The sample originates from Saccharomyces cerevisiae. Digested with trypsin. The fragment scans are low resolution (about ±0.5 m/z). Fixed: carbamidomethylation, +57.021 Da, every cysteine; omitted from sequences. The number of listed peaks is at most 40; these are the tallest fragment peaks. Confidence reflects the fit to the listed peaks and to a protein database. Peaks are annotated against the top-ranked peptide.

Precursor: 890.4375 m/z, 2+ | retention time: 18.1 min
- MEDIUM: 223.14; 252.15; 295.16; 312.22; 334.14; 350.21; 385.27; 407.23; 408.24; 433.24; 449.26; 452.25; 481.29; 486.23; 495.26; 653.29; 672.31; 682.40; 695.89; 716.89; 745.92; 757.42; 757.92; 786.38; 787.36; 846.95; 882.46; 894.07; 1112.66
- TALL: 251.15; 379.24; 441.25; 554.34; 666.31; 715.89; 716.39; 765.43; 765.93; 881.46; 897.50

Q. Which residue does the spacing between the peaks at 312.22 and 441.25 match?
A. gap=129.03; residue=glutamate (E); residue mass=129.04

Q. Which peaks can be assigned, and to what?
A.
a2	223.14
b2	251.15
y2-NH3	295.16
y2	312.22
b3	350.21
a4	379.24
b4	407.23
y3	441.25
y7(2+)	449.26
y4 or b5	554.34
y5	682.40
y12(2+)	715.89
y13(2+)	765.43
y14(2+)	846.95
p-H2O(2+)	881.46
y7	897.50

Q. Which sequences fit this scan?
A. SYVGFDTITNQIEHR
Certainty: 0.99

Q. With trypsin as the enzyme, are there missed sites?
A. Missed sites: 0.

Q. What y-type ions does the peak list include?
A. y2, y3, y5, y7, y12, y13 and y14.

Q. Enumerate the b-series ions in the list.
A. b2, b3 and b4.

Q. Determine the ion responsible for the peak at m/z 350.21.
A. m/z 350.21 = b3; the first 3 residues (SYV), charge 1+.